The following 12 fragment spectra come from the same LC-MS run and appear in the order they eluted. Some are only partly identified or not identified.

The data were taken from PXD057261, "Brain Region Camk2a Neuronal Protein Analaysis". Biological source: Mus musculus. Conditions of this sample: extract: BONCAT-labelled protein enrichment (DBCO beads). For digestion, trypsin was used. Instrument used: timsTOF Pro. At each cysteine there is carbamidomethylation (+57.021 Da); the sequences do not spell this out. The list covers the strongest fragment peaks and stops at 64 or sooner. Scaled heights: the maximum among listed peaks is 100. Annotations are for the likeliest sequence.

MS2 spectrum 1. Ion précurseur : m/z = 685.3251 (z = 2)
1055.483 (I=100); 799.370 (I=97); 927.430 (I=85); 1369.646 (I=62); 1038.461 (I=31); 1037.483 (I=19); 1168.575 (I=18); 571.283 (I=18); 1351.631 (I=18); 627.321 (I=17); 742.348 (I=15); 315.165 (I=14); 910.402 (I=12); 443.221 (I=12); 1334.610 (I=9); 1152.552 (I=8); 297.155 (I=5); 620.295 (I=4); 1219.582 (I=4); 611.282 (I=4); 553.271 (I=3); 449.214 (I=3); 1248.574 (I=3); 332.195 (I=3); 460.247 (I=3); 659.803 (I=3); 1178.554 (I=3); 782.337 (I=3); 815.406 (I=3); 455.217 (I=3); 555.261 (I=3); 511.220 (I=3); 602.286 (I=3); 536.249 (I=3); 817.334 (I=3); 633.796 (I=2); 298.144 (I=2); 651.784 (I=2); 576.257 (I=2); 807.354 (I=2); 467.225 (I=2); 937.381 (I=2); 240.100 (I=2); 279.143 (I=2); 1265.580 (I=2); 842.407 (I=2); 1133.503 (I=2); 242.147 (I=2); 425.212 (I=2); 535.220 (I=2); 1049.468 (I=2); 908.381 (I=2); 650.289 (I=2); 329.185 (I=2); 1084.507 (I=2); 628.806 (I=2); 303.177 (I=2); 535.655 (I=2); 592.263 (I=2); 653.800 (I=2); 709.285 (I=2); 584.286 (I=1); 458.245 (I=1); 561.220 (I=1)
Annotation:
303.177: y2
627.321: y6
742.348: y7
799.370: y8
927.430: y9
1055.483: y10
1168.575: y11
315.165: b3
443.221: b4
571.283: b5
842.407: b8
511.220: y5-NH3
782.337: y8-NH3
910.402: y9-NH3
455.217: y9-H2O 2+
1037.483: y10-H2O
1038.461: y10-NH3
297.155: b3-H2O
298.144: b3-NH3
425.212: b4-H2O
553.271: b5-H2O
611.282: b6-NH3
1049.468: b11-H2O
1369.646: precursor
Putative peptide: NSLQQGDVD[Dehydrated]GAQR, strong
Precursor mass error: -1.9 ppm | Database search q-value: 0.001 | Taxon: Mus musculus

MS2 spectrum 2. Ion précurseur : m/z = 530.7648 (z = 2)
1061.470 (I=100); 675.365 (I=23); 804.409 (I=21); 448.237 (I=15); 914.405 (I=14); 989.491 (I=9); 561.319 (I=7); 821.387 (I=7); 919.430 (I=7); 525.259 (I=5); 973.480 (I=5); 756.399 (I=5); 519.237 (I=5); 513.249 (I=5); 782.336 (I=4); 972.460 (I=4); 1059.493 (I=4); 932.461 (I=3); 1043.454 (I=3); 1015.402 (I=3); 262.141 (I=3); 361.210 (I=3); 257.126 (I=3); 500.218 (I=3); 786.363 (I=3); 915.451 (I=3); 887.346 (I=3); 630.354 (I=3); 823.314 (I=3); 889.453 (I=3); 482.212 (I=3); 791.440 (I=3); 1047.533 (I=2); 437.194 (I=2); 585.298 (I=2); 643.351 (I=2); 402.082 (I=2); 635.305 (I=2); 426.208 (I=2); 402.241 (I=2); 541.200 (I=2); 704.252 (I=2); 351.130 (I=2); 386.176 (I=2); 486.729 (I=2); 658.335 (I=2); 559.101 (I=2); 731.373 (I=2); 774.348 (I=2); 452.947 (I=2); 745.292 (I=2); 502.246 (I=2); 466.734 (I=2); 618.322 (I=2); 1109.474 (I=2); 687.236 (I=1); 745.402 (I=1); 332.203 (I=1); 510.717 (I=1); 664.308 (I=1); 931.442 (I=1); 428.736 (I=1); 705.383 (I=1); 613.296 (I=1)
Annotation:
262.141: y2
361.210: y3
448.237: y4
561.319: y5
675.365: y6
804.409: y7
932.461: y8
466.734: y8 2+
989.491: y9
257.126: b3
500.218: b5
613.296: b6
914.405: b9
658.335: y6-NH3
915.451: y8-NH3
972.460: y9-NH3
486.729: y9-NH3 2+
585.298: a6
Putative peptide: AGQENISVS[Formyl]K, strong
Precursor mass error: -4.3 ppm | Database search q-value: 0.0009 | Taxon: Mus musculus

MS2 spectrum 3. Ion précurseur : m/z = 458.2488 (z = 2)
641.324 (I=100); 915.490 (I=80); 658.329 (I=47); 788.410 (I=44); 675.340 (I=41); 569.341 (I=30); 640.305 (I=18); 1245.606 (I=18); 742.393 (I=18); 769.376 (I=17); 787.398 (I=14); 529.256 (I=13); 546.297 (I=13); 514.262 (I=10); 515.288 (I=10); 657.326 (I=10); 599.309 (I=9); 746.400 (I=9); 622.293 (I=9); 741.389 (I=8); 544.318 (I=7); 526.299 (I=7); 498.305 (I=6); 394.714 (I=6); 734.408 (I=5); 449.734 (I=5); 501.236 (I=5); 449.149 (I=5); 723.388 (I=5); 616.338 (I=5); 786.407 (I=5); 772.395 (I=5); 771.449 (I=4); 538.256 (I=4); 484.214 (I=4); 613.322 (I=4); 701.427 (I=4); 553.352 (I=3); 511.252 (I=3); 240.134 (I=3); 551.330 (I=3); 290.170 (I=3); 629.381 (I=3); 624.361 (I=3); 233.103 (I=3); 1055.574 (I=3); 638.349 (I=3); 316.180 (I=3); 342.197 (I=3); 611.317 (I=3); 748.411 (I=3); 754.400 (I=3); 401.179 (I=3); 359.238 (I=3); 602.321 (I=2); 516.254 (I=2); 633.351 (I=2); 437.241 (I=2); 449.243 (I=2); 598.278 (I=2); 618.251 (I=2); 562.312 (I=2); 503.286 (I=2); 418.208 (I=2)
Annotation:
546.297: y4
675.340: y5
394.714: y6 2+
526.299: b4
641.324: b5
769.376: b6
657.326: y5-H2O
342.197: a3
498.305: a4
741.389: a6
449.243: precursor-H2O 2+
449.734: precursor-NH3 2+
915.490: precursor
401.179: int. ERD
514.262: int. LERD
Putative peptide: [Formyl]-VLERDQK, moderate

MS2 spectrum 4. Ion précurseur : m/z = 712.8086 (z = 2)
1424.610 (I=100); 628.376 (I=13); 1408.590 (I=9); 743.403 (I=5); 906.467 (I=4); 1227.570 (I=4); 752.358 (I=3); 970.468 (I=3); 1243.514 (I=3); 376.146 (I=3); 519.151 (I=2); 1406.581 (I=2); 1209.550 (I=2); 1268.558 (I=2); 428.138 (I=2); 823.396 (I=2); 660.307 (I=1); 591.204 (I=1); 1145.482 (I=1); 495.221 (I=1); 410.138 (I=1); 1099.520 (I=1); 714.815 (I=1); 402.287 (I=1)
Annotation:
402.287: y3
628.376: y5
743.403: y6
906.467: y7
519.151: b4
1424.610: precursor
Putative peptide: [Formyl]-ESNCYDPERVK, very weak

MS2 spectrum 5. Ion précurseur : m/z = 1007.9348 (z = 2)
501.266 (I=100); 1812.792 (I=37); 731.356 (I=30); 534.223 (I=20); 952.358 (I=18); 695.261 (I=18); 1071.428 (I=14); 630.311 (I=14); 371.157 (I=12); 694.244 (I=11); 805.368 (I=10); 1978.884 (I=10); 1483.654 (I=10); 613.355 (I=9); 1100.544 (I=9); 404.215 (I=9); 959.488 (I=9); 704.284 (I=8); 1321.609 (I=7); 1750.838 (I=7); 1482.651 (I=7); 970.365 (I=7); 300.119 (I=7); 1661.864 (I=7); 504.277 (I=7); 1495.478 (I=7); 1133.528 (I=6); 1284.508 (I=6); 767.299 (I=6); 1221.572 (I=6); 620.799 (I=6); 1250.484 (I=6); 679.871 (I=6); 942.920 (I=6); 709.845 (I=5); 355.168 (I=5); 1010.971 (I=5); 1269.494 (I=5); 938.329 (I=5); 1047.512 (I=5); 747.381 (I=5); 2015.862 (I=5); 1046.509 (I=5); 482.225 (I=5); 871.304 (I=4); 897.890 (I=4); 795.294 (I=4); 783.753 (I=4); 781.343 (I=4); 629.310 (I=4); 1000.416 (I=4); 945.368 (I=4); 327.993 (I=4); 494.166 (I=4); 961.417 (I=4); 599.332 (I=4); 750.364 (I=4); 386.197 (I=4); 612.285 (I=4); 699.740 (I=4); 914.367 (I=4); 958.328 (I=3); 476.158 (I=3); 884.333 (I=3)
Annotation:
404.215: y3
501.266: y4
630.311: y5
731.356: y6
1046.509: y9
1133.528: y10
1321.609: y12
1812.792: y16
300.119: b3
371.157: b4
534.223: b5
694.244: b6
795.294: b7
1284.508: b12
386.197: y3-H2O
897.890: y16-H2O 2+
767.299: a7
1047.512: y9 13C
Putative peptide: [Formyl]-SSPAYCTSSSDITEPEQK, strong
Precursor mass error: +3.8 ppm | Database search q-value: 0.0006 | Taxon: Mus musculus

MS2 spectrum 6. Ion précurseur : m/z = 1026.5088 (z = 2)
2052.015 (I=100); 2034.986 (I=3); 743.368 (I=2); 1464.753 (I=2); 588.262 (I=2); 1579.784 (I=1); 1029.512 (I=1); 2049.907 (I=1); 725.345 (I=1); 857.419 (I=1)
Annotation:
743.368: y7
857.419: y8
1029.512: y10
1464.753: y15
1579.784: y16
588.262: b6
2052.015: precursor
Putative peptide: IGNSTN[Deamidated]PGPALATNPQNAASR, moderate; alternatively IGN[Deamidated]STNPGPALATNPQNAASR, very weak
The doubt is over which residue is modified.
Taxon: Mus musculus

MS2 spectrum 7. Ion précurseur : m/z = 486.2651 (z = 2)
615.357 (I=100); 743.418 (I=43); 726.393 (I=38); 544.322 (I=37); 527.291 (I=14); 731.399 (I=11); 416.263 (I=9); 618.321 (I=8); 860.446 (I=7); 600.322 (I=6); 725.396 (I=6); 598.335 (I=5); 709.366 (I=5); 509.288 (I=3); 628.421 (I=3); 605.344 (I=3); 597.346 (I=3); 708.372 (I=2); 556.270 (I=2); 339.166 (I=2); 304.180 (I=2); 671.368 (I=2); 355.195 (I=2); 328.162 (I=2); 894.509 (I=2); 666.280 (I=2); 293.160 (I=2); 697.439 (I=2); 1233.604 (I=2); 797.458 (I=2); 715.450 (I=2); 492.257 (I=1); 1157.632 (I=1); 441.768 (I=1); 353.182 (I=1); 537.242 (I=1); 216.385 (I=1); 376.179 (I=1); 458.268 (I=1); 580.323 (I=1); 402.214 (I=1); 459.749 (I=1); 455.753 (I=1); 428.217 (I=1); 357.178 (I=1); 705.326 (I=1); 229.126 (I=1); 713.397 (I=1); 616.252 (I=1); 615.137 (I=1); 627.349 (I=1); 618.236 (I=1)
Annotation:
416.263: y3
544.322: y4
615.357: y5
743.418: y6
357.178: b3
428.217: b4
556.270: b5
527.291: y4-NH3
598.335: y5-NH3
726.393: y6-NH3
339.166: b3-H2O
328.162: int. QAQ
Putative peptide: [Formyl]-SLQAQLQR, moderate; alternatively S[Formyl]LQAQLQR, very weak
The doubt is over which residue is modified.
Taxon: Mus musculus

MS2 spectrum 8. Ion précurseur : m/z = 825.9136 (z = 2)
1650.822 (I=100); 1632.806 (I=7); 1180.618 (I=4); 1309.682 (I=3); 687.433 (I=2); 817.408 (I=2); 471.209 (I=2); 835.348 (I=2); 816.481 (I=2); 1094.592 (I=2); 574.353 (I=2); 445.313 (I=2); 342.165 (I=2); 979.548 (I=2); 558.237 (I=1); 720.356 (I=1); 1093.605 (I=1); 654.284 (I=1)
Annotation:
445.313: y4
574.353: y5
687.433: y6
816.481: y7
979.548: y8
1093.605: y9
1180.618: y10
1309.682: y11
342.165: b3
471.209: b4
558.237: b5
835.348: b7
654.284: b6-H2O
817.408: precursor-NH3 2+
1650.822: precursor
Putative peptide: [Formyl]-ALEESNYELEGKIK, strong
Precursor mass error: -1.3 ppm | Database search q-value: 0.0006

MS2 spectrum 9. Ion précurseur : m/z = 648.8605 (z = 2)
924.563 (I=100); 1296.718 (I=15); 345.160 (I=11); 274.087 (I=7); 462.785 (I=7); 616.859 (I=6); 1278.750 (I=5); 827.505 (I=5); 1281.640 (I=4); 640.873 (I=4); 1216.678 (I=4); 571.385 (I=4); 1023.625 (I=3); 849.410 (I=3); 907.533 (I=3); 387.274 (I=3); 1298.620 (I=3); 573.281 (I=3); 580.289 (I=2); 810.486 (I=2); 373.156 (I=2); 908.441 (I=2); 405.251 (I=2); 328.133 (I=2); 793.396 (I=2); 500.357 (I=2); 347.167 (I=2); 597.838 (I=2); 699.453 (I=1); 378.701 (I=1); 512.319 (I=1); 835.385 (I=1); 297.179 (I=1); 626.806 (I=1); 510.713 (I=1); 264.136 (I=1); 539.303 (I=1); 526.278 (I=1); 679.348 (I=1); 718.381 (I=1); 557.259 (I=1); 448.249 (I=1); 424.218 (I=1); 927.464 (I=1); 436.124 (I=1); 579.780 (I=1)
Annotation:
387.274: y3
500.357: y4
571.385: y5
699.453: y6
827.505: y7
924.563: y8
462.785: y8 2+
1023.625: y9
512.319: y9 2+
274.087: b2
373.156: b3
810.486: y7-NH3
907.533: y8-NH3
345.160: a3
1296.718: precursor
Putative peptide: [Formyl]-NMVPQQALVIR, strong
Precursor mass error: +3.4 ppm | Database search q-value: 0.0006

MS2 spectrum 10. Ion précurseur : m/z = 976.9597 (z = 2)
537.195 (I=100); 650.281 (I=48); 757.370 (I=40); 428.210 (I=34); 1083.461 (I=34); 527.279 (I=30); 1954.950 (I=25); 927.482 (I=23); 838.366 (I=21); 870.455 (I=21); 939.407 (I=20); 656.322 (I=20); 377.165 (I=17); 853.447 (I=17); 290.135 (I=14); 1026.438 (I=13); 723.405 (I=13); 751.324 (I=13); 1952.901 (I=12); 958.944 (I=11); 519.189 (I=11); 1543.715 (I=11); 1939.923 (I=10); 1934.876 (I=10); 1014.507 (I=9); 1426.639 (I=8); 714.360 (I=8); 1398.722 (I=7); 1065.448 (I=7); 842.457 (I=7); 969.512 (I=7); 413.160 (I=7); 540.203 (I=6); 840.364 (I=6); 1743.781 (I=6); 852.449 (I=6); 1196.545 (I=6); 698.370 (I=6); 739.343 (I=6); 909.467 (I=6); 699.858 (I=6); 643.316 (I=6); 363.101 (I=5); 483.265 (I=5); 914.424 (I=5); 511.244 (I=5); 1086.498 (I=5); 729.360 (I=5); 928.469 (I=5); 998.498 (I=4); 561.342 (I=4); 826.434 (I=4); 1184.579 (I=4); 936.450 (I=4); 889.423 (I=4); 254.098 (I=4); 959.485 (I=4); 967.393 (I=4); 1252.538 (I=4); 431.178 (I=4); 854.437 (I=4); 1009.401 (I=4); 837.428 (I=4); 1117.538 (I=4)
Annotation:
290.135: y2
377.165: y3
537.195: y4
650.281: y5
751.324: y6
838.366: y7
939.407: y8
1026.438: y9
1083.461: y10
1196.545: y11
1426.639: y13
428.210: b4
527.279: b5
656.322: b6
757.370: b7
870.455: b8
927.482: b9
1014.507: b10
519.189: y4-H2O
1009.401: y9-NH3
1065.448: y10-H2O
852.449: b8-H2O
909.467: b9-H2O
1184.579: b12-H2O
1398.722: b14-H2O
842.457: a8
1952.901: precursor
Putative peptide: NLEAVETLGSTSTICSDK[Formyl], strong
Precursor mass error: +0.2 ppm

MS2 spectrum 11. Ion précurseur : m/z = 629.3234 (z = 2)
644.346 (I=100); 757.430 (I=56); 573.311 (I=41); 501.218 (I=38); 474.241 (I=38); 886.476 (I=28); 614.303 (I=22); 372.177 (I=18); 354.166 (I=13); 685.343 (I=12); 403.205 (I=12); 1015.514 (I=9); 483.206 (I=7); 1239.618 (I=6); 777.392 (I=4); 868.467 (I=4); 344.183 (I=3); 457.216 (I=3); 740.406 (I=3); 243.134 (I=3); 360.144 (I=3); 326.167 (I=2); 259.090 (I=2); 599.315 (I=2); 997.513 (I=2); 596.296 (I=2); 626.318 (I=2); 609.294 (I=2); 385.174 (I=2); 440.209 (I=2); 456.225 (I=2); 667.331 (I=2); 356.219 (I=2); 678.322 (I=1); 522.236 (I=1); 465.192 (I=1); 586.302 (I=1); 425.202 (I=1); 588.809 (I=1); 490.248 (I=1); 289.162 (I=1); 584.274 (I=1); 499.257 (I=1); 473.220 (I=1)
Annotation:
289.162: y2
403.205: y3
474.241: y4
573.311: y5
644.346: y6
757.430: y7
886.476: y8
1015.514: y9
243.134: b2
372.177: b3
501.218: b4
614.303: b5
685.343: b6
457.216: y4-NH3
740.406: y7-NH3
868.467: y8-H2O
997.513: y9-H2O
499.257: y9-H2O 2+
354.166: b3-H2O
483.206: b4-H2O
596.296: b5-H2O
667.331: b6-H2O
344.183: a3
259.090: int. EE
Putative peptide: [Formyl]-LTEELAVANNR, strong
Precursor mass error: -3.0 ppm | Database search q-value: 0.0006 | Taxon: Mus musculus

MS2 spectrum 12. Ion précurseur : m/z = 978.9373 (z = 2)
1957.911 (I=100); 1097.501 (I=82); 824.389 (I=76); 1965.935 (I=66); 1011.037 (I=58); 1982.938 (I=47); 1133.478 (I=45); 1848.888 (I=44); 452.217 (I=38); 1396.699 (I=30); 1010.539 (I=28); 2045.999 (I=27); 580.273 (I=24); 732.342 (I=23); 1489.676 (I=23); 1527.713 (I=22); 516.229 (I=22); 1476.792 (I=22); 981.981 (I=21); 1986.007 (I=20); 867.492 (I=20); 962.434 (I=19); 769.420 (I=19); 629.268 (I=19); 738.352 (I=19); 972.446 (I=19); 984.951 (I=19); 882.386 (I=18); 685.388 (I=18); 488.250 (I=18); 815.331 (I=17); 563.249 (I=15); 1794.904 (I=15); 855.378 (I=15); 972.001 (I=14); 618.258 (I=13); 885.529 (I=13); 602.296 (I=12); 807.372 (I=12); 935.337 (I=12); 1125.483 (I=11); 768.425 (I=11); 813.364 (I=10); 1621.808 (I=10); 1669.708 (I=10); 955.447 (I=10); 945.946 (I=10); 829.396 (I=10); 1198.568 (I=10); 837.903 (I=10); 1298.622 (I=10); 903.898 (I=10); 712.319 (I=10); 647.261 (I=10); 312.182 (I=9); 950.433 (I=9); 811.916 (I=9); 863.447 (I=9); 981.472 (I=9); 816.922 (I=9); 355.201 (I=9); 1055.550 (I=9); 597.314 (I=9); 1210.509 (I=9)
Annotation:
452.217: y3
580.273: y4
824.389: y6
1125.483: y9
563.249: y9 2+
488.250: b4
602.296: b5
1133.478: b10
807.372: y6-NH3
903.898: b15-H2O 2+
Putative peptide: TCLLNETGDEPFQYK[Formyl]N, weak